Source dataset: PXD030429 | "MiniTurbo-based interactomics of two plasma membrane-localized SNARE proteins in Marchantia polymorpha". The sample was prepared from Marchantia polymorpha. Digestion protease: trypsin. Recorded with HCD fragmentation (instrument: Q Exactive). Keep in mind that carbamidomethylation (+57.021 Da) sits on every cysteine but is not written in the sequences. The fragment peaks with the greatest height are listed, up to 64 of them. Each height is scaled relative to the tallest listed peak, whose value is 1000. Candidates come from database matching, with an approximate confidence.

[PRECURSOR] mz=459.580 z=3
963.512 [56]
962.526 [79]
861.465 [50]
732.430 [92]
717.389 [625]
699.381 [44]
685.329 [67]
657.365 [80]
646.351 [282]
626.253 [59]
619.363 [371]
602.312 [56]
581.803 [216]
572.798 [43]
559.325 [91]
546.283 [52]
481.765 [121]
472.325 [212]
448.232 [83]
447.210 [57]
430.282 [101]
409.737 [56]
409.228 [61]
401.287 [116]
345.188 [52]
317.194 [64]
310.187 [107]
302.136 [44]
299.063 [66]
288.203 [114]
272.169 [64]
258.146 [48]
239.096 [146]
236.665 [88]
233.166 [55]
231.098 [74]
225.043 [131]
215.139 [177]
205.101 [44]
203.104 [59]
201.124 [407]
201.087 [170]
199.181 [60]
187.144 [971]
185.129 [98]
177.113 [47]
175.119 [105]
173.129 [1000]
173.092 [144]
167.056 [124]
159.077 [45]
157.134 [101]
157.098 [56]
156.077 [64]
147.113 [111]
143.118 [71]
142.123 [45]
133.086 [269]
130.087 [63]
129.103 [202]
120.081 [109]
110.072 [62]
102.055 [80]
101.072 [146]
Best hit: TLAETEISKEQK (99%)
Elemental formula: C58H101N15O23 | Share of listed intensity explained: 28% | Cleavages seen: 6 of 11 | Specificity: one end was not made by the enzyme | Order not shown by the fragments: T1-L2, I7-Q11
Peak identities:
963.512 [56] = n/a
962.526 [79] = y8
861.465 [50] = y7
732.430 [92] = y6
717.389 [625] = n/a
699.381 [44] = n/a
685.329 [67] = n/a
657.365 [80] = n/a
646.351 [282] = n/a
626.253 [59] = n/a
619.363 [371] = n/a
602.312 [56] = y5-17
581.803 [216] = y10(2+)
572.798 [43] = y10-18(2+)
559.325 [91] = n/a
546.283 [52] = y9(2+)
481.765 [121] = y8(2+)
472.325 [212] = n/a
448.232 [83] = n/a
447.210 [57] = n/a
430.282 [101] = n/a
409.737 [56] = n/a
409.228 [61] = n/a
401.287 [116] = n/a
345.188 [52] = n/a
317.194 [64] = n/a
310.187 [107] = n/a
302.136 [44] = int AET
299.063 [66] = n/a
288.203 [114] = n/a
272.169 [64] = n/a
258.146 [48] = y2-17
239.096 [146] = n/a
236.665 [88] = n/a
233.166 [55] = n/a
231.098 [74] = n/a
225.043 [131] = n/a
215.139 [177] = b2
205.101 [44] = n/a
203.104 [59] = n/a
201.124 [407] = n/a
201.087 [170] = n/a
199.181 [60] = n/a
187.144 [971] = a2
185.129 [98] = n/a
177.113 [47] = n/a
175.119 [105] = n/a
173.129 [1000] = n/a
173.092 [144] = n/a
167.056 [124] = n/a
159.077 [45] = n/a
157.134 [101] = n/a
157.098 [56] = n/a
156.077 [64] = n/a
147.113 [111] = y1
143.118 [71] = n/a
142.123 [45] = n/a
133.086 [269] = n/a
130.087 [63] = y1-17
129.103 [202] = y1-18
120.081 [109] = n/a
110.072 [62] = n/a
102.055 [80] = imm E
101.072 [146] = imm Q